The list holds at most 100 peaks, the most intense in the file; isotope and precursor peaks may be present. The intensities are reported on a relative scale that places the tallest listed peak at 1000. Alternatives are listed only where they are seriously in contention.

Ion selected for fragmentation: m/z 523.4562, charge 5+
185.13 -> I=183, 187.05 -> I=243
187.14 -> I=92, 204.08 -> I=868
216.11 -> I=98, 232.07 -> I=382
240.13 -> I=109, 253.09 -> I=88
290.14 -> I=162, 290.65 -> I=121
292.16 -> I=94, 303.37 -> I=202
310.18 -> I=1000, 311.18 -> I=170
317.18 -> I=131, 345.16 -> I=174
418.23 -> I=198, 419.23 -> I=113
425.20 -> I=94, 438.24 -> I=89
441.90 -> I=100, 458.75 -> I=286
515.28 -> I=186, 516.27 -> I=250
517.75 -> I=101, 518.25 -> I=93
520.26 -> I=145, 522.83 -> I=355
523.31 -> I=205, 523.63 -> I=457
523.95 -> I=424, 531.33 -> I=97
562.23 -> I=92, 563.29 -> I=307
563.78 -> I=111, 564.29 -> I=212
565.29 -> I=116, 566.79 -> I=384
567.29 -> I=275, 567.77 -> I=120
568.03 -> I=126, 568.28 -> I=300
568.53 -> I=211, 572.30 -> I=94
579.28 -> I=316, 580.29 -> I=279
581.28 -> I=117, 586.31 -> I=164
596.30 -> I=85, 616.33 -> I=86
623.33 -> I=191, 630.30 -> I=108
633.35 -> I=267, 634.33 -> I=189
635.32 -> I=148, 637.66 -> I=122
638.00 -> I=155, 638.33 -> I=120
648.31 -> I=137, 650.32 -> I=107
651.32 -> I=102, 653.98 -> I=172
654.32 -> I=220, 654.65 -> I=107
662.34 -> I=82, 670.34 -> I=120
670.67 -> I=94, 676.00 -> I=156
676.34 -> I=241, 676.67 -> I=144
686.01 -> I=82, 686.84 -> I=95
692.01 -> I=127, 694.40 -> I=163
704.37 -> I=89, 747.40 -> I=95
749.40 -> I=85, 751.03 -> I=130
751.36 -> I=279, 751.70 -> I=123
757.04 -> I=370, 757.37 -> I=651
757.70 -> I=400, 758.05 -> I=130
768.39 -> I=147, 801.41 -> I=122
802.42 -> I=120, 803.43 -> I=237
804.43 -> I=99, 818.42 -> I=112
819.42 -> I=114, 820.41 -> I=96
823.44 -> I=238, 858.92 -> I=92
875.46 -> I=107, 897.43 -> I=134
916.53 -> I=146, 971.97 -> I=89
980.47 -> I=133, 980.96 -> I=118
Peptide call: C(+57.02)ALGWDHQEKLQLHESQKDYK
Est. probability: 0.99
Modified residues: carbamidomethylation on C1
Calculated monoisotopic mass: 2612.2442 Da
Precursor error: +0.2 ppm
Share of listed intensity explained: 34%
Backbone bonds with an ion: 11 of 20
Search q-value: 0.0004
From protein: Src substrate cortactin (CTTN, Q14247)
Position in protein: 246-266
Species: Homo sapiens
Residues whose order the peaks leave open: G4-W5, H7-Q8, E9-L13, S16-K18, Y20-K21
Fragment matches:
310.18,y(2)
204.08,a(2)
757.37,y(18)^3 iso1
757.70,y(18)^3 iso2
232.07,b(2)
757.04,y(18)^3
751.36,y(6)-NH3
676.34,y(16)^3 iso1
823.44,y(13)^2
345.16,b(3)
311.18,y(2) iso1
676.00,y(16)^3
638.00,y(15)^3 iso1
768.39,y(6)
676.67,y(16)^3 iso2
897.43,y(7)
637.66,y(15)^3
638.33,y(15)^3 iso2
818.42,y(20)^3
517.75,y(8)^2
425.20,y(3)
292.16,y(2)-H2O
518.25,y(8)^2 iso1
858.92,b(14)^2

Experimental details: Sample source (organism): Homo sapiens. Recorded for this sample: material: cell-derived xenograft tumor; extract: HA-agarose immunoprecipitate, tryptic digest. Digestion protease: trypsin. Data were collected with HCD fragmentation on Q Exactive HF.